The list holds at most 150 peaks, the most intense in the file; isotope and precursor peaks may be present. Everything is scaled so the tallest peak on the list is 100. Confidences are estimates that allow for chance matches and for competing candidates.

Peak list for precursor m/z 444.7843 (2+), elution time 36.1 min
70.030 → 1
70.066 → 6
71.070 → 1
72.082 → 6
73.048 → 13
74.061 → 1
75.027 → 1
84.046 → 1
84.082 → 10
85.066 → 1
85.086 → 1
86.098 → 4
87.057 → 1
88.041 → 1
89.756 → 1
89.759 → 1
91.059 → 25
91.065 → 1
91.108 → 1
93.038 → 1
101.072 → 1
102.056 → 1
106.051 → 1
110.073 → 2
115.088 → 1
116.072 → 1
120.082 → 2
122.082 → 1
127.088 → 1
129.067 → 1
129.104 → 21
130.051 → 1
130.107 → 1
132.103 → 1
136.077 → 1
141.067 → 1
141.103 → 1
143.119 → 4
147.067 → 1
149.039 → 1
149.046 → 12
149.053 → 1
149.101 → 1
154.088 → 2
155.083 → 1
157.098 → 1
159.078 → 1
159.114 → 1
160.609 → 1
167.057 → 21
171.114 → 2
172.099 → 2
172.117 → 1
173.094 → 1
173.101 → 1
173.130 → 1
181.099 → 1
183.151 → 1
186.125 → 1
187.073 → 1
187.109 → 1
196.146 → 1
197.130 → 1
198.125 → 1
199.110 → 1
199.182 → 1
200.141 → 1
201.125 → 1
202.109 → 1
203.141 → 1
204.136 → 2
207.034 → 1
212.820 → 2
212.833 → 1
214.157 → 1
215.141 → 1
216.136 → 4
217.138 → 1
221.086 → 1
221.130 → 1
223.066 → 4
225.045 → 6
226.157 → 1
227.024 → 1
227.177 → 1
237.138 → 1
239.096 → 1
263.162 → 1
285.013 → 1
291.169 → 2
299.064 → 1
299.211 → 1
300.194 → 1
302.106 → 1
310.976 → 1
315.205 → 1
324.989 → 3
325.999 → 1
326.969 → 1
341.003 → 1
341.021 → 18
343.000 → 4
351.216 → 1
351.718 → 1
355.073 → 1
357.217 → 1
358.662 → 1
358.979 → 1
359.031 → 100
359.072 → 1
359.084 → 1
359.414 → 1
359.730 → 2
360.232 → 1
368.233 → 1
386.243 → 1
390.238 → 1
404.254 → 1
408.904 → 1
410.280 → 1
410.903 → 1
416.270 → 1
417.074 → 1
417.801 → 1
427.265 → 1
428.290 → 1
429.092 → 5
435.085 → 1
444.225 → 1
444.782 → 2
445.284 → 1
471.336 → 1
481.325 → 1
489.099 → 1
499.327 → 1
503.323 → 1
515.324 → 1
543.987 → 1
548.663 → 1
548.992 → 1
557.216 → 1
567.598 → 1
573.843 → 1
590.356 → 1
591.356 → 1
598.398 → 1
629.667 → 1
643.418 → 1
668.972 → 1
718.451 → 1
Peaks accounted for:
  72.082 imm. V
  84.082 imm. K-NH3
  85.086 imm. K-NH3 isotope
  86.098 imm. L/I
  143.119 a2
  171.114 b2
  172.117 b2 isotope
  186.125 y2-H2O
  187.109 y2-NH3
  204.136 y2
  291.169 y3
  299.211 b3
  351.216 y7-NH3^2+
  351.718 y7-NH3^2+ isotope
  359.730 y7^2+
  360.232 y7^2+ isotope
  368.233 b4-H2O
  386.243 b4
  390.238 y4
  416.270 y8^2+
  444.782 p^2+
  445.284 p^2+ isotope
  471.336 a5
  499.327 b5
  503.323 y5
  590.356 y6
  591.356 y6 isotope
  598.398 b6
  718.451 y7
Hits:
  GLKSLVSKG: 0.65
  GIKSLVSKG: 0.25
Observed mass: 887.554 Da

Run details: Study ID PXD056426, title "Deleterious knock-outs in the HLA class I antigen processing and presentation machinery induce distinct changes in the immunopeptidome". Taxon: Homo sapiens. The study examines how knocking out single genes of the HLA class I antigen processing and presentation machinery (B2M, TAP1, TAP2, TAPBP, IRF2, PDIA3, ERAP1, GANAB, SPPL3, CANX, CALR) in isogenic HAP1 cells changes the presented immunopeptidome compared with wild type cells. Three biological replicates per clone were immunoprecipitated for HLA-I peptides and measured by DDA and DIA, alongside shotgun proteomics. Recorded for this sample: strain: HAP1; material: cultured cells; extract: HLA class I immunopeptides (W6/32 immunoprecipitation). Proteolytic digestion was not part of the sample preparation. Measured on Q Exactive HF (HCD).